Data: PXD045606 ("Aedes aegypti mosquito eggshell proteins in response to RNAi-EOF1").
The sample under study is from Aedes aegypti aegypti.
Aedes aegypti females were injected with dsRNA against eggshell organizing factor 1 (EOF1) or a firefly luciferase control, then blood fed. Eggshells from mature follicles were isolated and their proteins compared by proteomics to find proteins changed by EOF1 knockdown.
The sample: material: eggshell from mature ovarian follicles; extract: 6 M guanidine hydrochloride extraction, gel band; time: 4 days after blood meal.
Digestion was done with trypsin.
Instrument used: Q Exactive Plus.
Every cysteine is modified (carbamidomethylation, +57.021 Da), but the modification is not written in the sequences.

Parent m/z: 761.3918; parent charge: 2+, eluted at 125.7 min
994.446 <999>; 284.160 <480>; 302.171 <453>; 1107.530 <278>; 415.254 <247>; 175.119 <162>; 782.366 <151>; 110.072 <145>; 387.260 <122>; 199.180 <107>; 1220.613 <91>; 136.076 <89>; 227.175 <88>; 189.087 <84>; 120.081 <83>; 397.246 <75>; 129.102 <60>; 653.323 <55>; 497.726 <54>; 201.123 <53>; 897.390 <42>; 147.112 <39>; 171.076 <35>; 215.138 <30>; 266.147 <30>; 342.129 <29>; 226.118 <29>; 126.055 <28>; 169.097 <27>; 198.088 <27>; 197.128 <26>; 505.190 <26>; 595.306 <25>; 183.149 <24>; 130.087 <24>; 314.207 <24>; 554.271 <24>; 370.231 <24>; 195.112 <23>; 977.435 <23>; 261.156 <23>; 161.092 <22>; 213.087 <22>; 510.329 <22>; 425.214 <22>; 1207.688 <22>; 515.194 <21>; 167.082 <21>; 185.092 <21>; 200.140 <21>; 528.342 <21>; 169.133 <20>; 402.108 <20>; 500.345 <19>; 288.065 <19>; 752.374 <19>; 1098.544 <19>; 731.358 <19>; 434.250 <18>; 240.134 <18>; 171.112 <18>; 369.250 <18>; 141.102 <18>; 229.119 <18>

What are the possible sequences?
1. TSLIIPDEYLSDR, probability 99%

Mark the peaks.
175.119 = y1+; 653.323 = y5+; 782.366 = y6+; 897.390 = y7+; 994.446 = y8+; 497.726 = y8++; 1107.530 = y9+; 554.271 = y9++; 1220.613 = y10+; 189.087 = b2+; 302.171 = b3+; 415.254 = b4+; 528.342 = b5+; 171.076 = b2-H2O+; 284.160 = b3-H2O+; 397.246 = b4-H2O+; 510.329 = b5-H2O+; 161.092 = a2+; 387.260 = a4+; 500.345 = a5+; 185.092 = int PD-CO; 199.180 = int LI-CO; 201.123 = int SL; 213.087 = int PD; 227.175 = int LI; 314.207 = int SLI; 342.129 = int PDE; 505.190 = int PDEY; 136.076 = imm. Y

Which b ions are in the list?
b2, b3, b4 and b5.

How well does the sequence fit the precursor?
The m/z should be 761.3934 in theory, so the error is -2.1 ppm.

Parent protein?
Tyrosinase copper-binding domain-containing protein (5575366, Q16P46), residues 27 to 39 (other genes whose proteins hold it: 1).

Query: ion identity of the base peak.
m/z 994.446 corresponds to y8+, i.e. the last 8 residues (PDEYLSDR), charge 1+.